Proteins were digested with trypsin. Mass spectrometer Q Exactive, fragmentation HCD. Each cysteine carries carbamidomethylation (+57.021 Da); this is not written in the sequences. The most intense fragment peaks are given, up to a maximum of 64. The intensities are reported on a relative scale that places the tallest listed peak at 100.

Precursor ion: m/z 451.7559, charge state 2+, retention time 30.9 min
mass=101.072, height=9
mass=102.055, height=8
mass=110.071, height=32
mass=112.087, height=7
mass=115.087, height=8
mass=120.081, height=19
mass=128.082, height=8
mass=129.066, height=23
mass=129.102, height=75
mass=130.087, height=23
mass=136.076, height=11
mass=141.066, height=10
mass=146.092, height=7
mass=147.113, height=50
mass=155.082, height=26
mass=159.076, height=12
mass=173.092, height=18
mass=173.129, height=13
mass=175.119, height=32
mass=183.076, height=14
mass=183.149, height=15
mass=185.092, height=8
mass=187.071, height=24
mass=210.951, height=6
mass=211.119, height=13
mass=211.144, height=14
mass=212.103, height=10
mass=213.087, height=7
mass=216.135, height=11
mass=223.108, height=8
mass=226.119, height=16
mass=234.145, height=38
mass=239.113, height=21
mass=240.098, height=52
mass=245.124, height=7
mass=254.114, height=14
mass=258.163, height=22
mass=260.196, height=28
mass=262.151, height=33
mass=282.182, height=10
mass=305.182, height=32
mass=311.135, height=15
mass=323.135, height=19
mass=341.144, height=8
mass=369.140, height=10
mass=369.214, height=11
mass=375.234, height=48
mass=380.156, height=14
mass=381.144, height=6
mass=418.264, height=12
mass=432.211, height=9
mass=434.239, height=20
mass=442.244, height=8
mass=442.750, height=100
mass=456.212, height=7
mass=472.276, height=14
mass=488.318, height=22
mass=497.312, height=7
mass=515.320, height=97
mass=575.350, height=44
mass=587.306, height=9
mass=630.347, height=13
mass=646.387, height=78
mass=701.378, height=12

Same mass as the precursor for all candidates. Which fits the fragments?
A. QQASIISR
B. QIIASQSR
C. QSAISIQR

Option A: QQASIISR.

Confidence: 99%
Peaks accounted for:
101.07 → a1
112.09 → Imm-R-NH3
175.12 → y1
239.11 → b2-H2O
240.10 → b2-NH3
245.12 → y2-NH3
262.15 → y2
311.14 → b3-NH3
375.23 → y3
442.75 → p-H2O 2+
488.32 → y4
575.35 → y5
646.39 → y6